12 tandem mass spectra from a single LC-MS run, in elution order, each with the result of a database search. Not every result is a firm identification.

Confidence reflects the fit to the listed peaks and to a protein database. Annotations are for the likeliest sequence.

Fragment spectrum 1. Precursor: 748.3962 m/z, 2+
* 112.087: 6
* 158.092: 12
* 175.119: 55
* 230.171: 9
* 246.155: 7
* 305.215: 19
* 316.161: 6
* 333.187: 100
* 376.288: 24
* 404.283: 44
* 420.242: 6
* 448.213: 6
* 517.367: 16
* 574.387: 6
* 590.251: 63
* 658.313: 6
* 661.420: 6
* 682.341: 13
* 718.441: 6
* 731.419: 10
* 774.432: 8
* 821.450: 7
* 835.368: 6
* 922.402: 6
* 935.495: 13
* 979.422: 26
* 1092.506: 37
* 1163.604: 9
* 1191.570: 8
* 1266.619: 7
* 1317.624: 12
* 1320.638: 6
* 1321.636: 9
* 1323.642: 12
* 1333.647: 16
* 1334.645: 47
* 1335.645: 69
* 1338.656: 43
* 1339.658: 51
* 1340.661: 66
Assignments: 112.087 is immonium R-NH3 | 158.092 is y1-NH3 | 175.119 is y1 | 246.155 is y2 | 305.215 is tag ion | 316.161 is y3-NH3 | 333.187 is y3 | 376.288 is a1 | 404.283 is b1 | 448.213 is y4 | 517.367 is b2 | 574.387 is b3 | 658.313 is y6-NH3 | 661.420 is b4 | 718.441 is b5 | 821.450 is b6 | 835.368 is y8 | 922.402 is y9 | 935.495 is b7 | 979.422 is y10 | 1092.506 is y11 | 1163.604 is b9
Ranked matches:
1. [TMTpro]-VIGSGCNLDSAR, 99%
Modifications: a TMTpro tag on the N-terminus; Share of listed intensity explained: 48%; Precursor neutral mass: 1494.778 Da

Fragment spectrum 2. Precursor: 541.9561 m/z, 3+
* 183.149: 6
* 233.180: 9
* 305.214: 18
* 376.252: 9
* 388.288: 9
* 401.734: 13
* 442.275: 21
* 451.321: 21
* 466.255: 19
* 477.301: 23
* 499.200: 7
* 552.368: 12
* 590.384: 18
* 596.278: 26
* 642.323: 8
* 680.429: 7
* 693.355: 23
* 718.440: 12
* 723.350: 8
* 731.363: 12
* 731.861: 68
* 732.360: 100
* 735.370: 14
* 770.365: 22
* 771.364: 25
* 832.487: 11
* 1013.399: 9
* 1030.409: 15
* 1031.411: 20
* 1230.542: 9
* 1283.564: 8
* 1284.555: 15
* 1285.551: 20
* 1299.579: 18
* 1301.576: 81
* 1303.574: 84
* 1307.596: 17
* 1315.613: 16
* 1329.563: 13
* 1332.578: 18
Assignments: 305.214 is tag ion | 376.252 is b1 | 401.734 is y4²⁺ | 451.321 is y1 | 466.255 is y5²⁺ | 693.355 is b4
Ranked matches:
1. [TMTpro]-AMADELSEK[TMTpro] and a sodium ion in place of a proton (+21.982 Da), position not fixed by the fragments, 40%
2. something unlisted, 60%
Precursor neutral mass: 1622.846 Da

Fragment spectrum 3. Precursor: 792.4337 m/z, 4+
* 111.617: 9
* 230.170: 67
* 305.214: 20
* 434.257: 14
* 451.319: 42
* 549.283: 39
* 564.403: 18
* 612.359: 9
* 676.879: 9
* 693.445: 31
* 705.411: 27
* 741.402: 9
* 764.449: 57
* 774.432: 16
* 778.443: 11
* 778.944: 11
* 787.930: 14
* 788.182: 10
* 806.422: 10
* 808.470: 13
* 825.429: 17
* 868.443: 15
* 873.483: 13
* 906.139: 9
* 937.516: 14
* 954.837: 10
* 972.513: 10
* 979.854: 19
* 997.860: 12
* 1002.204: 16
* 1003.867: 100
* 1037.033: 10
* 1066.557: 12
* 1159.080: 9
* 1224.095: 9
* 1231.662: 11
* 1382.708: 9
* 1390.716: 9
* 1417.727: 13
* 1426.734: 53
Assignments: 305.214 is tag ion | 434.257 is b1 | 451.319 is y1 | 549.283 is b2 | 564.403 is y2 | 612.359 is b5²⁺ | 676.879 is b6²⁺ | 693.445 is y3 | 741.402 is b7²⁺ | 778.443 is y8²⁺ | 778.944 is y8²⁺ iso1 | 787.930 is precursor-NH3⁴⁺ | 788.182 is precursor-NH3⁴⁺ iso1 | 806.422 is internal-K[TMTpro]EED | 808.470 is y4 | 825.429 is b9-H2O²⁺ | 937.516 is y5 | 1066.557 is y6
Ranked matches:
1. [TMTpro]-EDLK[TMTpro]EEEEGK[TMTpro]EEDEIK[TMTpro] isolated at M+1, 99%
Modifications: a TMTpro tag on the N-terminus, a TMTpro tag on K4, a TMTpro tag on K10 and a TMTpro tag on K16; Share of listed intensity explained: 38%; Precursor neutral mass: 3165.706 Da (M+1 peak)

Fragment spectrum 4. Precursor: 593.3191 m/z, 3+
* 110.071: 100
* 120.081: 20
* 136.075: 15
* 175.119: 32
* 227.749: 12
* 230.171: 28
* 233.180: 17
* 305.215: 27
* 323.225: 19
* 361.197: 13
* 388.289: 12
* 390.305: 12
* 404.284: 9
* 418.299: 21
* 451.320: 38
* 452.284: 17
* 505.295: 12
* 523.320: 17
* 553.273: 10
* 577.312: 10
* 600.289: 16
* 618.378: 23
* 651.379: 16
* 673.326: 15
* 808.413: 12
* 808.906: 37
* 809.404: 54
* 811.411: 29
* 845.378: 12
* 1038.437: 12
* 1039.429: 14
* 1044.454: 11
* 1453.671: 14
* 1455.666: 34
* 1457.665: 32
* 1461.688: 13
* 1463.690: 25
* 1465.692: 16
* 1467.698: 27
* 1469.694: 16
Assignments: 305.215 is tag ion | 390.305 is a1 | 418.299 is b1 | 451.320 is y1 | 618.378 is b3
Ranked matches:
1. [TMTpro]-IAELSEDDQK[TMTpro] + a sodium ion in place of a proton (+21.982 Da) (site open), 35%
2. something unlisted, 65%
Precursor neutral mass: 1776.935 Da

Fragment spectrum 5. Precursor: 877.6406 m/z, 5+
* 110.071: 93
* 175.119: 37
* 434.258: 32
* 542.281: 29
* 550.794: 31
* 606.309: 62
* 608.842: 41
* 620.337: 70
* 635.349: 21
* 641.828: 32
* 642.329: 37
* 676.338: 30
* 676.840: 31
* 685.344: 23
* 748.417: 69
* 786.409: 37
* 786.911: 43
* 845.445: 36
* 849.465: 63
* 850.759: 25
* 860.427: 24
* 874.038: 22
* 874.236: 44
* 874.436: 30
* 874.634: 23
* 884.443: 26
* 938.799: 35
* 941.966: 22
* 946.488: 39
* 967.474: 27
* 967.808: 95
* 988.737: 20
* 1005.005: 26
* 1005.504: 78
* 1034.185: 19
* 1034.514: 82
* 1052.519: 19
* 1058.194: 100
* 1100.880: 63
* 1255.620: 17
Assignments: 110.071 is immonium H | 175.119 is y1 | 434.258 is b1 | 542.281 is b6²⁺ | 606.309 is b7²⁺ | 608.842 is y10²⁺ | 620.337 is b2 | 635.349 is y5 | 641.828 is b8²⁺ | 642.329 is b8²⁺ iso1 | 676.338 is b9-H2O²⁺ | 676.840 is b9-H2O²⁺ iso1 | 685.344 is b9²⁺ | 786.409 is y13²⁺ | 786.911 is y13²⁺ iso1 | 845.445 is b4 | 946.488 is b5 | 967.474 is y25³⁺ | 967.808 is y25³⁺ iso1 | 1005.005 is y17²⁺ | 1005.504 is y17²⁺ iso1 | 1034.185 is y27³⁺ | 1034.514 is y27³⁺ iso1
Ranked matches:
1. [TMTpro]-EWPQTHQASISYTGPTERPPNEPEETPVQRPSLYR isolated at M+2, 70%
2. [TMTpro]-EWPQTHQASISYTGPTERPPN[Deamidated]EPEETPVQRPSLYR isolated at M+1, 20%
A deamidated peptide is hard to tell from a heavier isotope of the unmodified one.
Precursor neutral mass: 4383.167 Da (M+2 peak)

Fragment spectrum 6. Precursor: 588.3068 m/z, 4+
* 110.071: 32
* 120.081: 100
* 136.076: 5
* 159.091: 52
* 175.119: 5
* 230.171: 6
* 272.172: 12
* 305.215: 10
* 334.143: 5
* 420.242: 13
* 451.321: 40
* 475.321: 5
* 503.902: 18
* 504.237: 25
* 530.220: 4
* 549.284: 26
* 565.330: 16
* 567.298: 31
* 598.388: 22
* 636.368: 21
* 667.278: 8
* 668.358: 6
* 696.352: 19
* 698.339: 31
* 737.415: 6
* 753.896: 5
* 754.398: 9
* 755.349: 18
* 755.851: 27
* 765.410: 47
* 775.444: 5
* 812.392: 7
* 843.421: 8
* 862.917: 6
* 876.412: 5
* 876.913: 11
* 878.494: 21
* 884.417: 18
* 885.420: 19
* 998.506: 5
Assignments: 110.071 is immonium H | 120.081 is immonium F | 305.215 is tag ion | 420.242 is b1 | 451.321 is y1 | 503.902 is b9³⁺ | 504.237 is b9³⁺ iso1 | 530.220 is internal-ERED | 549.284 is b2 | 598.388 is y2 | 668.358 is a3 | 696.352 is b3 | 753.896 is y9²⁺ | 754.398 is y9²⁺ iso1 | 755.349 is b9²⁺ | 755.851 is b9²⁺ iso1 | 843.421 is b4 | 876.412 is b11²⁺ | 876.913 is b11²⁺ iso1
Ranked matches:
1. [TMTpro]-DEFFHEREDLEFK[TMTpro] isolated at M+1, 99%
Modifications: a TMTpro tag on the N-terminus and a TMTpro tag on K13; Share of listed intensity explained: 55%; Precursor neutral mass: 2349.198 Da (M+1 peak)

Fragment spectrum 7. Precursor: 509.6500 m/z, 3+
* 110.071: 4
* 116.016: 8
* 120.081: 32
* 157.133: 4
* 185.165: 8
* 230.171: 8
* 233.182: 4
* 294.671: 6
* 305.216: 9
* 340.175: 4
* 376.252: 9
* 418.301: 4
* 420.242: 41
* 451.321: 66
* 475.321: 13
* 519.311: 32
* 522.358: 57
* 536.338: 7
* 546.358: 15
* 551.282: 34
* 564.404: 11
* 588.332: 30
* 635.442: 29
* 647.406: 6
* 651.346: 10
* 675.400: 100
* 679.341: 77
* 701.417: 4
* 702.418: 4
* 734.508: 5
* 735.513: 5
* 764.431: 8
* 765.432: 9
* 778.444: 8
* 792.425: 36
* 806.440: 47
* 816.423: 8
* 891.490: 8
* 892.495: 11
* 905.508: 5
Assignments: 305.216 is tag ion | 420.242 is b1 | 451.321 is y1 | 519.311 is b2 | 522.358 is y2 | 635.442 is y3 | 651.346 is a3 | 679.341 is b3 | 734.508 is y4 | 735.513 is y4 iso1 | 764.431 is a4 | 765.432 is a4 iso1 | 792.425 is b4 | 891.490 is b5 | 892.495 is b5 iso1
Ranked matches:
1. [TMTpro]-DVC[Carbamidomethyl]IVLAK[TMTpro] isolated at M+1, 99%
Modifications: a TMTpro tag on the N-terminus, carbamidomethylation on C3 and a TMTpro tag on K8; Share of listed intensity explained: 51%; Precursor neutral mass: 1525.928 Da (M+1 peak)

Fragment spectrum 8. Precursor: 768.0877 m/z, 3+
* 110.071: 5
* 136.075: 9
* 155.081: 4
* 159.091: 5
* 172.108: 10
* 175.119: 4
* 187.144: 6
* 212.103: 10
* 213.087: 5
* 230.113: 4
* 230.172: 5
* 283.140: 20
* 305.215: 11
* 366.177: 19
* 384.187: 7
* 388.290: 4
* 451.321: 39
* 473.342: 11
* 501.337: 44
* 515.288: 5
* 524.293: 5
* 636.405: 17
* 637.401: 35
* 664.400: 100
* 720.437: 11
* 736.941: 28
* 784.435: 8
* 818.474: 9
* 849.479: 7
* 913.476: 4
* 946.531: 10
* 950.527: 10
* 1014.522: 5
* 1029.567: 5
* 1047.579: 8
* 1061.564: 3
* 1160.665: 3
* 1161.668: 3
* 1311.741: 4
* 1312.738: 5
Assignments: 136.075 is immonium Y | 155.081 is internal-PG | 159.091 is immonium W | 212.103 is internal-QT-H2O | 230.113 is internal-QT | 283.140 is internal-PGQ | 305.215 is tag ion | 384.187 is internal-PGQT | 451.321 is y1 | 473.342 is a2 | 501.337 is b2 | 636.405 is a3 | 637.401 is y2 | 664.400 is b3 | 720.437 is y3-CH4SO | 784.435 is y3 | 818.474 is b5 | 849.479 is y4-CH4SO | 913.476 is y4 | 946.531 is b6 | 950.527 is y5-CH4SO | 1014.522 is y5 | 1029.567 is b7-H2O | 1047.579 is b7 | 1160.665 is b8 | 1161.668 is b8 iso1
Ranked matches:
1. [TMTpro]-PVYPGQTLQTEM[Oxidation]WK[TMTpro], 99%
Modifications: a TMTpro tag on the N-terminus, oxidation on M12 and a TMTpro tag on K14; Share of listed intensity explained: 79%; Precursor neutral mass: 2301.241 Da

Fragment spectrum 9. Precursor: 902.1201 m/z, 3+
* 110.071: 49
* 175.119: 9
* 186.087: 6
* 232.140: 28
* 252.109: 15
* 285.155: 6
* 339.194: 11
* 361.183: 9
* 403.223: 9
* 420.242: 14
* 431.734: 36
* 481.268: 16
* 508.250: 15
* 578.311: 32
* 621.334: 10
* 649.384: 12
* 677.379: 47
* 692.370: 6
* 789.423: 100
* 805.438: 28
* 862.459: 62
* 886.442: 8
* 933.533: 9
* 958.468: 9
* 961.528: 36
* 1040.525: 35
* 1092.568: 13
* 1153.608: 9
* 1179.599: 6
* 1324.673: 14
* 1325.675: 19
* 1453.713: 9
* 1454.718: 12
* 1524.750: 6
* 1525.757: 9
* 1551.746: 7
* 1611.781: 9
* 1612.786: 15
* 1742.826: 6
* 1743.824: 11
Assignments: 110.071 is immonium H | 175.119 is y1 | 186.087 is internal-QG | 232.140 is y2 | 252.109 is internal-HN | 285.155 is internal-GVQ | 361.183 is y3 | 420.242 is b1 | 508.250 is y4 | 578.311 is b3 | 621.334 is y5 | 649.384 is a4 | 677.379 is b4 | 692.370 is y6 | 789.423 is y7 | 805.438 is b5 | 862.459 is b6 | 886.442 is y8-NH3 | 933.533 is a7 | 961.528 is b7 | 1040.525 is y9 | 1092.568 is b8 | 1153.608 is y10 | 1179.599 is b9 | 1324.673 is y12 | 1325.675 is y12 iso1 | 1453.713 is y13 | 1454.718 is y13 iso1 | 1524.750 is y14 | 1525.757 is y14 iso1 | 1611.781 is y15 | 1612.786 is y15 iso1 | 1742.826 is y16 | 1743.824 is y16 iso1
Ranked matches:
1. [TMTpro]-DTGVQGVMSAEGNLHNPALFEGR isolated at M+1, 99%
Modifications: a TMTpro tag on the N-terminus; Share of listed intensity explained: 88%; Precursor neutral mass: 2703.338 Da (M+1 peak)

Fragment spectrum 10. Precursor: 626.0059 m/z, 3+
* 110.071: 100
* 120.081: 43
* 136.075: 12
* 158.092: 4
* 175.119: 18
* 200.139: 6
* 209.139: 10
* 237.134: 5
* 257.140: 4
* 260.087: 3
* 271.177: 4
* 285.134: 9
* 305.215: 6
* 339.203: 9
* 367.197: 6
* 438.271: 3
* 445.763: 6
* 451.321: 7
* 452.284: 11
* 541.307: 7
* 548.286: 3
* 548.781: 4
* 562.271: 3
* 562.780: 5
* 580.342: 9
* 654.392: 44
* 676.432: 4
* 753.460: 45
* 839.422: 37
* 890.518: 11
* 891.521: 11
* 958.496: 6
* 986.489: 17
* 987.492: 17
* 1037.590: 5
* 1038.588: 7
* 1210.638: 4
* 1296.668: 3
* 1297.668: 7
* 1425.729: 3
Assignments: 110.071 is immonium H | 120.081 is immonium F | 158.092 is y1-NH3 | 175.119 is y1 | 209.139 is internal-HV-CO | 237.134 is internal-HV | 257.140 is internal-FH-CO | 260.087 is internal-SGD | 271.177 is y2-NH3 | 285.134 is internal-FH | 305.215 is tag ion | 367.197 is internal-VIN[Ammonia-loss]G | 445.763 is y8²⁺ | 452.284 is b1 | 541.307 is y5 | 580.342 is b2 | 654.392 is y6 | 753.460 is y7 | 839.422 is b5 | 890.518 is y8 | 891.521 is y8 iso1 | 958.496 is a6 | 986.489 is b6 | 987.492 is b6 iso1 | 1037.590 is y9 | 1296.668 is y12
Ranked matches:
1. [TMTpro]-FQSGDFHVIN[Ammonia-loss]GVLR, 70%
2. something unlisted, 30%
Precursor neutral mass: 1874.996 Da

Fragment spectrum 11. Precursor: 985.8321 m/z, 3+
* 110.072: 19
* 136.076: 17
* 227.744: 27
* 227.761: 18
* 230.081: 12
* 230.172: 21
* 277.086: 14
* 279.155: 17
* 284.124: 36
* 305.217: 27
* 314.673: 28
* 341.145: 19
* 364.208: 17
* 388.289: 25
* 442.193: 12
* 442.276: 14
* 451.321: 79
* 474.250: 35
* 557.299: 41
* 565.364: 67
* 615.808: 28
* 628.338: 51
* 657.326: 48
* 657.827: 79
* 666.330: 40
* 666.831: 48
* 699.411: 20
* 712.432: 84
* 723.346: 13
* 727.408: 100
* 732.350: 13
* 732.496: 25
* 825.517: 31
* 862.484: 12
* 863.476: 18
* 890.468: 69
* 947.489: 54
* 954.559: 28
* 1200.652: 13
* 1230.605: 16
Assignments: 110.072 is immonium H | 136.076 is immonium Y | 277.086 is internal-M[Oxidation]E | 279.155 is b2²⁺ | 284.124 is internal-PAD | 305.217 is tag ion | 314.673 is b3²⁺ | 341.145 is internal-GPAD | 364.208 is b4²⁺ | 442.276 is b1 | 451.321 is y1 | 474.250 is b6²⁺ | 557.299 is b2 | 565.364 is y2 | 615.808 is b9²⁺ | 628.338 is b3 | 657.326 is b10-H2O²⁺ | 657.827 is b10-H2O²⁺ iso1 | 666.330 is b10²⁺ | 666.831 is b10²⁺ iso1 | 699.411 is a4 | 712.432 is y3 | 727.408 is b4 | 825.517 is y4 | 890.468 is b5 | 947.489 is b6 | 954.559 is y5 | 1230.605 is b9
Ranked matches:
1. [TMTpro]-HDAVYGPADTMVQYM[Oxidation]ELFNK[TMTpro] isolated at M+2, 55%
2. [TMTpro]-HDAVYGPADTM[Oxidation]VQYMELFNK[TMTpro] isolated at M+2, 40%
The doubt is over which residue is modified.
Precursor neutral mass: 2954.474 Da (M+2 peak)

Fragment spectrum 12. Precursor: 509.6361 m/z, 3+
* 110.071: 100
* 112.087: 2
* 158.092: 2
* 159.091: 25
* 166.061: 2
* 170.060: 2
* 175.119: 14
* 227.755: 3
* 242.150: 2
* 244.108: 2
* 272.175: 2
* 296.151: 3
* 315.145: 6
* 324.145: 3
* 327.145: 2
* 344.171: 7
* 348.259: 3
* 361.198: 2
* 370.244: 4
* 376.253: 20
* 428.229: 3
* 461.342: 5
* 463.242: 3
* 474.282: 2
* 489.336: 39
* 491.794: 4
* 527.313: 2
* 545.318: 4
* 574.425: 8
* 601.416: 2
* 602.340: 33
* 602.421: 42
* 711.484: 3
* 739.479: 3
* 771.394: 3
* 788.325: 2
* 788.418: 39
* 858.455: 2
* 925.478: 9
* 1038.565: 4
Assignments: 110.071 is immonium H | 112.087 is immonium R-NH3 | 158.092 is y1-NH3 | 159.091 is immonium W | 175.119 is y1 | 242.150 is internal-GAL | 244.108 is internal-WG | 296.151 is internal-HW-CO | 315.145 is internal-WGA | 324.145 is internal-HW | 344.171 is y2-NH3 | 348.259 is a1 | 361.198 is y2 | 370.244 is b4²⁺ | 376.253 is b1 | 428.229 is internal-WGAL | 461.342 is a2 | 463.242 is y7²⁺ | 474.282 is y3 | 489.336 is b2 | 491.794 is b6²⁺ | 527.313 is b7²⁺ | 545.318 is y4 | 574.425 is a3 | 602.340 is y5 | 602.421 is b3 | 711.484 is a4 | 739.479 is b4 | 771.394 is y6-NH3 | 788.418 is y6 | 925.478 is y7 | 1038.565 is y8
Ranked matches:
1. [TMTpro]-ALLHWGALWR, 99%
Modifications: a TMTpro tag on the N-terminus; Share of listed intensity explained: 96%; Precursor neutral mass: 1525.886 Da; Peptide ends: one end was not made by the enzyme

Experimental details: Source species: Homo sapiens. Sample conditions: material: cells. Proteolysis: trypsin. Method used for fragmentation: HCD.